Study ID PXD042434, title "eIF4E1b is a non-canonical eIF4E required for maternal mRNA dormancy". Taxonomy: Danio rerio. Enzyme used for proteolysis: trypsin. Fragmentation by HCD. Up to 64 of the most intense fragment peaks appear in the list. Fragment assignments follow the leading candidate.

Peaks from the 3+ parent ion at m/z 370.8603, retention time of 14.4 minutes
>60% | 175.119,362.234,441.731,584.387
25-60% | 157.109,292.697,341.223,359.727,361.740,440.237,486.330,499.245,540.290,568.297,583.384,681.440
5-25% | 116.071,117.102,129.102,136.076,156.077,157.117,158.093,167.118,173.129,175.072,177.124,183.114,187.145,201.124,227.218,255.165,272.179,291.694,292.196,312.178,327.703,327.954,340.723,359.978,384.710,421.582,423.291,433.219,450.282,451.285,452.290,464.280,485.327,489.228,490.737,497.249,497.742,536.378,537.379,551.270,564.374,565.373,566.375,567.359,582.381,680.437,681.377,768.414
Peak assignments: 157.11 y1-H2O | 158.09 y1-NH3 | 175.12 y1 | 312.18 y2 | 384.71 y6 2+ | 433.22 y7-H2O 2+ | 440.24 y3 | 497.25 y8-H2O 2+ | 497.74 y8-NH3 2+ | 551.27 y4-NH3 | 568.30 y4 | 681.38 y5 | 768.41 y6
Assignment: VQDSLQQHR
Conf.: firm
Close rivals: none found
PTMs: none | Formula: C45H75N17O16 | Calculated mass: 1109.5578 Da | Error: +1.2 ppm | Intensity explained: 23% | Bond coverage: 6 of 8 | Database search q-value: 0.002 | Source protein: Importin-11 (ipo11, A0A286Y8U4) | Position in protein: 138-146 | Residues the ladder does not order: V1-D3